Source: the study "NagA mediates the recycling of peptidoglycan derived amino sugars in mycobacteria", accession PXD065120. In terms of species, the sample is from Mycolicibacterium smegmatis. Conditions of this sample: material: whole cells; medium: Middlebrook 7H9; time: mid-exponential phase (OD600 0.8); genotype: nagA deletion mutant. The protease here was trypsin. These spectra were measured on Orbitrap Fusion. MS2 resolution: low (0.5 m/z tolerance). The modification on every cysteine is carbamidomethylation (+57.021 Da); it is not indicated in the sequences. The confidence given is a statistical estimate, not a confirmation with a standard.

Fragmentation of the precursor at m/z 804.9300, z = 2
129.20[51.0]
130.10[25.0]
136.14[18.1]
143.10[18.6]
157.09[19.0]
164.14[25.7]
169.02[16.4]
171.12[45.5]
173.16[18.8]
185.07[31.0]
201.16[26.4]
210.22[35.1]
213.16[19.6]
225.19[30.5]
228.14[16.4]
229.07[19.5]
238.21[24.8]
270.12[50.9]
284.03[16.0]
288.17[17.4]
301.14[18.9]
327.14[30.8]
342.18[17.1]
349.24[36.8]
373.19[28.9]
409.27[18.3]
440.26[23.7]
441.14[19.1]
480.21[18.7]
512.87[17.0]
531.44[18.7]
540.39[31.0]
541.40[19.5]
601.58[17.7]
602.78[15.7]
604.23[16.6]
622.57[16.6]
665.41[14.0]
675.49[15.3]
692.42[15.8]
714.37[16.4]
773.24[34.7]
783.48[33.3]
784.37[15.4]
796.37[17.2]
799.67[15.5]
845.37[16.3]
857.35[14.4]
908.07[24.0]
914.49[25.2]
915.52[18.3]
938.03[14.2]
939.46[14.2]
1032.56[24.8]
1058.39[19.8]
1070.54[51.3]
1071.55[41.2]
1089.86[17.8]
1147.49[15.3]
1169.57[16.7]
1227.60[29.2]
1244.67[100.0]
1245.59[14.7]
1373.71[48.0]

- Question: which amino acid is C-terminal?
  Arginine, i.e. R.

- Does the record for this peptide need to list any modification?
  No, there is none to report.

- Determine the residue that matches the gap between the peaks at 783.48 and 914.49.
  The residue mass of methionine (M) is 131.04, which matches the gap of 131.01.

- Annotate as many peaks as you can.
  540.39 → y4
783.48 → y7
914.49 → y8
1070.54 → y10
1169.57 → y11
171.12 → b2
270.12 → b3
440.26 → b5
157.09 → y1-H2O
143.10 → a2
784.37 → y7 13C
915.52 → y8 13C
1071.55 → y10 13C

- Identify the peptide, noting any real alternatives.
  VAVLGVGVMGADHVER (near certain)

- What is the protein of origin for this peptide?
  Inositol 2-dehydrogenase (iolG, A0R191), residues 6 to 21.